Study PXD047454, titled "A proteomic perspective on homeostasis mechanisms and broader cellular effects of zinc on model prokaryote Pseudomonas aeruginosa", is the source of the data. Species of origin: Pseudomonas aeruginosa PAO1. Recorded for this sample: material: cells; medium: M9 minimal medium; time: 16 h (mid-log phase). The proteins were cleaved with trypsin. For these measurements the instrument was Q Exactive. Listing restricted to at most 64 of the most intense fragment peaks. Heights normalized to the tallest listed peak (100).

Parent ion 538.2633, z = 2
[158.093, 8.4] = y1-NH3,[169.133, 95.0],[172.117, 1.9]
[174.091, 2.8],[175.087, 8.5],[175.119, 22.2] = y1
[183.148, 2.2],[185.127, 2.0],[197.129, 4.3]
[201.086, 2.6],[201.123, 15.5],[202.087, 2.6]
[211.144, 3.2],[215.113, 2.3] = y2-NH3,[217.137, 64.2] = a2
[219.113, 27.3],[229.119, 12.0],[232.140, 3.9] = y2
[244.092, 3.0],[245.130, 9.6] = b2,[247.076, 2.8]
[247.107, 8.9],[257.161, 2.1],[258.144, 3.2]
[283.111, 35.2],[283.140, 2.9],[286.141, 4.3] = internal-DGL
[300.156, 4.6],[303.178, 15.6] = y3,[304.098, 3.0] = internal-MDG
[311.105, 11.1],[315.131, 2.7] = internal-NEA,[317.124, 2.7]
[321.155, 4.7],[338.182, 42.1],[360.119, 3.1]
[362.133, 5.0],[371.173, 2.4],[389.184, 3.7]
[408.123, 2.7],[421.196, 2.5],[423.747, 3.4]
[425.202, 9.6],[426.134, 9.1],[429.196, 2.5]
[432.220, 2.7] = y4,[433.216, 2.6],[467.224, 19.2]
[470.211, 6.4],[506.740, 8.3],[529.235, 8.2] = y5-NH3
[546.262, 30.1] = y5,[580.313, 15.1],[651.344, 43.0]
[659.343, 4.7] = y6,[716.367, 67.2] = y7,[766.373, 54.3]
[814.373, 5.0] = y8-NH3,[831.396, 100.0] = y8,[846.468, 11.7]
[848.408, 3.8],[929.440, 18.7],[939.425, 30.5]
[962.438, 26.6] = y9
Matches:
1. LMDGLNEAGR: very high
Modified residues: none
Explained intensity: 40%
Bonds covered: 9 of 9
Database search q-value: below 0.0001
Protein: UDP-N-acetyl-D-glucosamine 6-dehydrogenase (wbpA, G3XD94)
Location: 313-322
Observed mass: 1074.512 Da
Another precursor seems to contribute: M(ox)YDAIEYR [z=2] - b2 = 311.105, y2 = 338.182, b3 = 426.134, y3 = 467.224, y5 = 651.344, y6 = 766.373, y7 = 929.440